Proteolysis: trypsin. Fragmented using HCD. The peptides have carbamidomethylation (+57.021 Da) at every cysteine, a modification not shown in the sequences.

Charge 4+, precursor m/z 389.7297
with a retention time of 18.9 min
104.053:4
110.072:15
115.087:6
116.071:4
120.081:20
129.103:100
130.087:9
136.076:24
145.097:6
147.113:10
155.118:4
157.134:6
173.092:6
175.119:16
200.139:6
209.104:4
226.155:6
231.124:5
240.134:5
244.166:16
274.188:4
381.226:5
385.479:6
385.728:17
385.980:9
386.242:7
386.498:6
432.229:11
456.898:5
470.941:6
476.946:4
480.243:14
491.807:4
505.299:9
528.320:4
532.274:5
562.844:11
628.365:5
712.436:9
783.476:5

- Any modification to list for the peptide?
  None.

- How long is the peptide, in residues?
  16 residues long.

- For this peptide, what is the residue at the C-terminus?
  K, that is, lysine.

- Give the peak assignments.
  104.053 imm(M); 129.103 y1-H2O; 130.087 y1-NH3; 147.113 y1; 226.155 y2-H2O; 240.134 int. AAP; 244.166 y2; 386.242 y4; 432.229 b4; 491.807 y10²⁺; 562.844 y12²⁺; 628.365 y13²⁺; 712.436 y7; 783.476 y8

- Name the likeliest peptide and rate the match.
  1. KTAMAAAKAPTKAAPK	99%

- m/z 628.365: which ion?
  The peak at m/z 628.365 is the ion y13²⁺, which here means the last 13 residues (MAAAKAPTKAAPK), charge 2+.